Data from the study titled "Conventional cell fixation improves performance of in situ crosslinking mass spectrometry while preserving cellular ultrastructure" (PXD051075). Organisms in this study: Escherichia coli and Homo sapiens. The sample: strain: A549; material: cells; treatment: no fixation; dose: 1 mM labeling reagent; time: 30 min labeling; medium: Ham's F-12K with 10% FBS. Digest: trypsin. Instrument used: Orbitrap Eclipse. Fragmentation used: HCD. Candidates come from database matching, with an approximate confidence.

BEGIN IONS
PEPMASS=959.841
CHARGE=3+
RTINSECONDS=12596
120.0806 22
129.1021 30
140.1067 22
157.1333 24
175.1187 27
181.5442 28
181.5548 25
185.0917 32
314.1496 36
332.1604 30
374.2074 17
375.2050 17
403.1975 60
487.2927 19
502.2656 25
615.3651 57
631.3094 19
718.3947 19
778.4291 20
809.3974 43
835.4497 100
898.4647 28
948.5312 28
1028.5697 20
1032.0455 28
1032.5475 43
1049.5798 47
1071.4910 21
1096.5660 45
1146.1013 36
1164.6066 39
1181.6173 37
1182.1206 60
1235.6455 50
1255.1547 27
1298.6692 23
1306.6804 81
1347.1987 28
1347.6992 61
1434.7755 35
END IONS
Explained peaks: y1 (175.1187), y5 (615.3651), y6 (778.4291), y7 (835.4497), y8 (948.5312), y9 (1049.5798), y10 (1164.6066), y11 (1235.6455), y12 (1306.6804), y13 (1434.7755), y19 2+ (1032.0455), y20 2+ (1096.5660), y21 2+ (1146.1013), y22 2+ (1181.6173), y23 2+ (1255.1547), y24 2+ (1298.6692), y25 2+ (1347.1987), y25 3+ (898.4647), y9-NH3 (1032.5475), a2 (157.1333), int PS (185.0917), int PSF-H2O (314.1496), int PSF (332.1604), int APSF (403.1975), int PSFAV (502.2656), int PSFAVE (631.3094), imm F (120.0806), y22 2+ M+1 (1182.1206), y25 2+ M+1 (1347.6992)
Proposed peptides:
  IAPSFAVESIEDALKAADTIGYPVMIR, probability 99%
PTMs: none
Calculated mass: 2876.4994 Da
Share of listed intensity explained: 82%
Order taken from the database: I1-A2, S9-L14, P23-I26